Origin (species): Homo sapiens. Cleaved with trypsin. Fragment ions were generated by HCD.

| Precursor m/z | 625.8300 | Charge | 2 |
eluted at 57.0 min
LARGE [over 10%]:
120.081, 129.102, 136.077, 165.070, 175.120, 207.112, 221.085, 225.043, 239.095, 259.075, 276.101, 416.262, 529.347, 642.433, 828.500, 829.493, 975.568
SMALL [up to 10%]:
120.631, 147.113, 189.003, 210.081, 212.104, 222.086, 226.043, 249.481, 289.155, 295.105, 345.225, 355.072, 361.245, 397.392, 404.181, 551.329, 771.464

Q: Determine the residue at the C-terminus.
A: The residue is arginine (R).

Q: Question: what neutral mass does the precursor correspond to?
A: Applying (m/z − 1.00728) × 2 yields 1249.645 Da.

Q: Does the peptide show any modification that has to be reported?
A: Yes, oxidation on M1.

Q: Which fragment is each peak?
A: y1 at 175.120 | y3 at 345.225 | y4 at 416.262 | y5 at 529.347 | y6 at 642.433 | y7 at 771.464 | y8 at 828.500 | y9 at 975.568 | b2 at 276.101 | b2-CH4SO at 212.104 | b2-NH3 at 259.075 | immonium F at 120.081

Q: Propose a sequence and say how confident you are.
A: M[Oxidation]QFGELLAAVR [very likely]

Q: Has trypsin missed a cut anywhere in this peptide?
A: The peptide contains none.

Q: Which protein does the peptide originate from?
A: Tripartite motif-containing protein 16-like protein (TRIM16L, Q309B1), residues 1 to 11; the same sequence is also encoded elsewhere (other genes: 1).

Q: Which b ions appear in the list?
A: b2.